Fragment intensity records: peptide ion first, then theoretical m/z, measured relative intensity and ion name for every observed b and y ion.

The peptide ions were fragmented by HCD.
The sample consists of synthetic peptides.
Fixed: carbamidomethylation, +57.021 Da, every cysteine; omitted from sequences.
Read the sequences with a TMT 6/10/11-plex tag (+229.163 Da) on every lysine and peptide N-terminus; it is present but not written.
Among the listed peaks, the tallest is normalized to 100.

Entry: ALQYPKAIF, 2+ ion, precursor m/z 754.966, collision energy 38
301.207 ... 80 <b1>, 414.291 ... 100 <b2>, 542.350 ... 27 <b3>, 580.366 ... 16 <b6^2+>, 615.884 ... 20 <b7^2+>, 672.426 ... 11 <b8^2+>
705.413 ... 17 <b4>, 707.465 ... 2 <y4>, 804.518 ... 28 <y5>, 967.581 ... 9 <y6>, 1095.640 ... 18 <y7>, 1208.724 ... 9 <y8>

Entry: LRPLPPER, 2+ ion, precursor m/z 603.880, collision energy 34
175.119 ... 100 <y1>, 304.162 ... 1 <y2>, 343.254 ... 12 <b1>, 355.250 ... 2 <b4^2+>, 401.214 ... 4 <y3>, 403.776 ... 9 <b5^2+>
452.303 ... 5 <b6^2+>, 498.267 ... 14 <y4>, 499.355 ... 12 <b2>, 516.824 ... 9 <b7^2+>, 611.351 ... 3 <y5>, 708.404 ... 28 <y6>
709.492 ... 5 <b4>, 1032.640 ... 26 <b7>

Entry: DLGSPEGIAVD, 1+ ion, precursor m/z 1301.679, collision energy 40
233.113 ... 2 <y2>, 345.197 ... 100 <b1>, 458.281 ... 29 <b2>, 515.303 ... 50 <b3>, 602.335 ... 39 <b4>, 699.387 ... 3 <b5>
828.430 ... 17 <b6>, 885.452 ... 19 <b7>, 998.536 ... 4 <b8>

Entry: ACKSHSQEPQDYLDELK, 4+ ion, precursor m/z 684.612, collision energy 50
301.207 ... 23 <b1>, 348.200 ... 6 <b5^3+>, 376.276 ... 100 <y1>, 377.211 ... 14 <b6^3+>, 409.752 ... 18 <b3^2+>, 419.897 ... 5 <b7^3+>
453.268 ... 46 <b4^2+>, 461.238 ... 8 <b2>, 462.912 ... 3 <b8^3+>, 489.360 ... 44 <y2>, 495.262 ... 2 <b9^3+>, 521.797 ... 47 <b5^2+>
565.313 ... 35 <b6^2+>, 576.291 ... 1 <b11^3+>, 618.402 ... 26 <y3>, 629.342 ... 26 <b7^2+>, 693.864 ... 16 <b8^2+>, 733.429 ... 33 <y4>
742.390 ... 4 <b9^2+>, 818.496 ... 4 <b3>, 846.513 ... 6 <y5>, 863.933 ... 3 <b11^2+>, 905.528 ... 4 <b4>, 1042.587 ... 2 <b5>

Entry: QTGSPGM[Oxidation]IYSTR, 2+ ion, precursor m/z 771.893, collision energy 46
175.119 ... 94 <y1>, 276.167 ... 29 <y2>, 358.229 ... 85 <b1>, 363.199 ... 17 <y3>, 459.276 ... 29 <b2>, 516.298 ... 44 <b3>
526.262 ... 21 <y4>, 603.330 ... 100 <b4>, 639.346 ... 23 <y5>, 700.383 ... 2 <b5>, 757.404 ... 72 <b6>, 904.440 ... 7 <b7>
1267.619 ... 4 <b10>

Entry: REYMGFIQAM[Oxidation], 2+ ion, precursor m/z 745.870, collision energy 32
166.053 ... 21 <y1>, 237.090 ... 17 <y2>, 365.149 ... 3 <y3>, 386.271 ... 1 <b1>, 433.723 ... 4 <b5^2+>, 478.233 ... 1 <y4>
507.257 ... 26 <b6^2+>, 515.314 ... 3 <b2>, 563.799 ... 27 <b7^2+>, 627.829 ... 100 <b8^2+>, 663.347 ... 37 <b9^2+>, 678.377 ... 3 <b3>
809.418 ... 6 <b4>, 866.439 ... 8 <b5>, 1013.508 ... 32 <b6>, 1126.592 ... 34 <b7>, 1254.650 ... 25 <b8>, 1325.687 ... 8 <b9>

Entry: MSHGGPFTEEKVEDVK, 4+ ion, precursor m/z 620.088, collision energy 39
293.154 ... 41 <b3^2+>, 321.665 ... 49 <b4^2+>, 350.176 ... 100 <b5^2+>, 361.211 ... 14 <b1>, 376.276 ... 48 <y1>, 398.702 ... 16 <b6^2+>
448.243 ... 33 <b2>, 472.237 ... 13 <b7^2+>, 475.344 ... 46 <y2>, 553.957 ... 8 <b11^3+>, 585.302 ... 20 <b3>, 588.374 ... 22 <y6^2+>
590.371 ... 18 <y3>, 593.670 ... 2 <y11^3+>, 642.323 ... 18 <b4>, 651.803 ... 3 <b10^2+>, 652.895 ... 22 <y7^2+>, 677.370 ... 3 <y14^3+>
699.345 ... 42 <b5>, 717.416 ... 33 <y8^2+>, 719.414 ... 18 <y4>, 767.940 ... 40 <y9^2+>, 818.482 ... 13 <y5>, 841.474 ... 19 <y10^2+>
890.001 ... 8 <y11^2+>, 918.511 ... 6 <y12^2+>, 947.022 ... 5 <y13^2+>

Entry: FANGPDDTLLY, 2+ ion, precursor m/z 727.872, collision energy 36
182.081 ... 14 <y1>, 295.165 ... 20 <y2>, 377.239 ... 21 <b1>, 448.276 ... 27 <b2>, 562.319 ... 46 <b3>, 619.340 ... 67 <b4>
831.420 ... 42 <b6>, 946.447 ... 95 <b7>, 1047.495 ... 100 <b8>, 1160.578 ... 33 <b9>